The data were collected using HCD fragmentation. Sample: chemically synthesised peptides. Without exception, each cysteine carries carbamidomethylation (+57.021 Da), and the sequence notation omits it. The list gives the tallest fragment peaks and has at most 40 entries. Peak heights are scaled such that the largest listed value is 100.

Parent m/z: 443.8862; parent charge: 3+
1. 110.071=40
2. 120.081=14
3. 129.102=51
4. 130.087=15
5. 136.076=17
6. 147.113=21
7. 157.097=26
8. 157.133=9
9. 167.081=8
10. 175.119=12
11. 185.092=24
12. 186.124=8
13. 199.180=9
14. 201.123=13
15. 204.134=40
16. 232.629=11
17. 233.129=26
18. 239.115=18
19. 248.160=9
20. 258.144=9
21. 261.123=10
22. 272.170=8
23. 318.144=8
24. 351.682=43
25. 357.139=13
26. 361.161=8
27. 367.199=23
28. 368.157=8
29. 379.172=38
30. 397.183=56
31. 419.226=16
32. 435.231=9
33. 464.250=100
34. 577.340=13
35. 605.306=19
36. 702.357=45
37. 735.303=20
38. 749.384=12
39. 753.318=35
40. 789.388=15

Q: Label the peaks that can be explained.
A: 147.113 y1, 204.134 y2, 367.199 y3, 464.250 y4, 232.629 y4²⁺, 577.340 y5, 749.384 y7, 239.115 b2, 397.183 b4, 753.318 b8, 129.102 y1-H2O, 130.087 y1-NH3, 186.124 y2-H2O, 379.172 b4-H2O, 735.303 b8-H2O, 368.157 b8-H2O²⁺, 157.097 internal-PS-CO, 167.081 internal-PS-H2O, 185.092 internal-PS, 233.129 internal-PY-CO, 261.123 internal-PY, 318.144 internal-PYG, 357.139 internal-PSGD, 110.071 imm. H, 136.076 imm. Y

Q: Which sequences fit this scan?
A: HTGTPSGDIPYGK
Chance of being right: 99%

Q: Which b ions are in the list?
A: b2, b4 and b8.

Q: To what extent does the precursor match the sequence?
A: By calculation the m/z is 443.8860, which means an error of +0.5 ppm.